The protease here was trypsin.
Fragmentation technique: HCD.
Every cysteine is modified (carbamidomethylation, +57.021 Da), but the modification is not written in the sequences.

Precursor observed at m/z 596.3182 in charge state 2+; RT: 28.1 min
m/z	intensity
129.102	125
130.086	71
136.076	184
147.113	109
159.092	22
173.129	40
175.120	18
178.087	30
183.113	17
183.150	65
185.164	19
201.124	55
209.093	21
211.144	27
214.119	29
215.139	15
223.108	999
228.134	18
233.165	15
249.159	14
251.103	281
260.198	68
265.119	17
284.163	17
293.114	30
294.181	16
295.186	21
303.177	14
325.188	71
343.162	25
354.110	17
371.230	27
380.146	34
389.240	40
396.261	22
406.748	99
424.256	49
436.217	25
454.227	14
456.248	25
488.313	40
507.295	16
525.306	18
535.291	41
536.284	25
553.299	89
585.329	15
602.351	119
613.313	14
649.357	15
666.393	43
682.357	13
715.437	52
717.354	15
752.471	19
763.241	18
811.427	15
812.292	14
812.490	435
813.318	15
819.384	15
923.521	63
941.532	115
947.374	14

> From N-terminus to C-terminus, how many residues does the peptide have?
Its length is 10 residues.

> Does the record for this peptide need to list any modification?
No, none to report.

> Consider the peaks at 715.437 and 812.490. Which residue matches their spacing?
A gap of 97.053 fits proline (P), residue mass 97.053.

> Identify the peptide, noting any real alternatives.
SYEPINVELK
Match confidence: firm
Other candidates: none found

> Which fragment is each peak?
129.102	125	y1-H2O
130.086	71	y1-NH3
136.076	184	Imm-Y
147.113	109	y1
159.092	22	unassigned
173.129	40	unassigned
175.120	18	unassigned
178.087	30	unassigned
183.113	17	unassigned
183.150	65	internal PI-CO
185.164	19	unassigned
201.124	55	unassigned
209.093	21	unassigned
211.144	27	internal PI
214.119	29	internal NV
215.139	15	unassigned
223.108	999	a2
228.134	18	internal IN
233.165	15	unassigned
249.159	14	unassigned
251.103	281	b2
260.198	68	y2
265.119	17	internal YE-CO
284.163	17	unassigned
293.114	30	internal YE
294.181	16	unassigned
295.186	21	unassigned
303.177	14	unassigned
325.188	71	internal PIN
343.162	25	internal NVE
354.110	17	unassigned
371.230	27	y3-H2O
380.146	34	b3
389.240	40	y3
396.261	22	unassigned
406.748	99	y7^2+
424.256	49	internal PINV
436.217	25	unassigned
454.227	14	unassigned
456.248	25	internal INVE
488.313	40	y4
507.295	16	unassigned
525.306	18	unassigned
535.291	41	unassigned
536.284	25	unassigned
553.299	89	internal PINVE
585.329	15	y5-NH3
602.351	119	y5
613.313	14	unassigned
649.357	15	unassigned
666.393	43	unassigned
682.357	13	unassigned
715.437	52	y6
717.354	15	unassigned
752.471	19	unassigned
763.241	18	unassigned
811.427	15	unassigned
812.292	14	unassigned
812.490	435	y7
813.318	15	unassigned
819.384	15	unassigned
923.521	63	y8-H2O
941.532	115	y8
947.374	14	unassigned

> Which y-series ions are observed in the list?
y1, y2, y3, y4, y5, y6, y7 and y8.

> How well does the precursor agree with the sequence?
The deviation from the calculated m/z of 596.3164 is +3.0 ppm.